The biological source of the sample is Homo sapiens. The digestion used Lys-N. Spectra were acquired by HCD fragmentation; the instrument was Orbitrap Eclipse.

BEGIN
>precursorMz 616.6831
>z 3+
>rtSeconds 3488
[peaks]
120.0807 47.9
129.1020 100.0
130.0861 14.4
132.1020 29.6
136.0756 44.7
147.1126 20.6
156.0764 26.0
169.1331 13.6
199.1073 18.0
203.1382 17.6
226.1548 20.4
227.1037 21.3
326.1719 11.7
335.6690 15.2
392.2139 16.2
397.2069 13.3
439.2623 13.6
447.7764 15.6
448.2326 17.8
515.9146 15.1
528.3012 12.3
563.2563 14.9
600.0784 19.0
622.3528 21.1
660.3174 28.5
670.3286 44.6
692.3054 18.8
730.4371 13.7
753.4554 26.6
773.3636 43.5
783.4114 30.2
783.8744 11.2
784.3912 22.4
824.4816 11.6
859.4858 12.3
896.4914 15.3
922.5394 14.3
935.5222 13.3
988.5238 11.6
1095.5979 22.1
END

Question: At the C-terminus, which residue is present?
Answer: That is leucine or isoleucine (L/I).

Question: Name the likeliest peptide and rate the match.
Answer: KFQEHIIQAPKPVEAI, 0.99

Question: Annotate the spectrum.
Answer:
- y1, 132.10
- y2, 203.14
- y5, 528.30
- y7, 753.46
- y8, 824.48
- b5, 670.33
- b5 2+, 335.67
- b6, 783.41
- b6 2+, 392.21
- b7, 896.49
- b9, 1095.60
- y9-NH3, 935.52
- PVE internal, 326.17
- PVEA internal, 397.21
- PKPVEA internal, 622.35
- imm. F, 120.08